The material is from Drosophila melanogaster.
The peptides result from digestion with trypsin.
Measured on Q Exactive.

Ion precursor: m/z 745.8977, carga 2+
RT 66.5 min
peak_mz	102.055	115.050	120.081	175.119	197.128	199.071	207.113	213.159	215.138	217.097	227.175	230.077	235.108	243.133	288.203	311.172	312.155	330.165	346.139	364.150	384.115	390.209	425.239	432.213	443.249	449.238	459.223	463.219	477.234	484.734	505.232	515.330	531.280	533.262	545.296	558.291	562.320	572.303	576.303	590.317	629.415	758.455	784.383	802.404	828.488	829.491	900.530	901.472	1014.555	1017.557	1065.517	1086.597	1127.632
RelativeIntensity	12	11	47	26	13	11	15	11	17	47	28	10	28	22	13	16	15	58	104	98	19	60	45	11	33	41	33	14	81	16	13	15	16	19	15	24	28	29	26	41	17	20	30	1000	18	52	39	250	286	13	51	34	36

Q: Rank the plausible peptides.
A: FSEILVPTVDNTR
Chance of being right: 0.99

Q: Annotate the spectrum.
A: 802.40 y7, 1014.56 y9, 901.47 y8, 346.14 b3-18, 364.15 b3, 477.23 b4, 390.21 y3, 330.17 internal SEI, 120.08 F immonium, 217.10 b2-18, 590.32 b5, 449.24 a4, 1127.63 y10, 459.22 b4-18, 443.25 internal SEIL, 572.30 b5-18, 562.32 a5, 227.18 internal IL, 235.11 b2, 175.12 y1, 243.13 internal EI, 215.14 internal EI-28, 207.11 a2, 312.16 internal SEI-18, 197.13 internal VP, 505.23 y4, 102.06 E immonium, 213.16 internal LV, 230.08 internal DN

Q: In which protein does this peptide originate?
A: Dynein-1, subspecies f (Dhc98D, Q9VAV5), residues 2981 to 2993.

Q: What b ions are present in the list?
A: b2, b3, b4 and b5.

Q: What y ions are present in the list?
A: y1, y3, y4, y7, y8, y9 and y10.

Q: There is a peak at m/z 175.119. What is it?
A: The annotation at m/z 175.119 is y1, which stands for the last residue (R), charge 1+.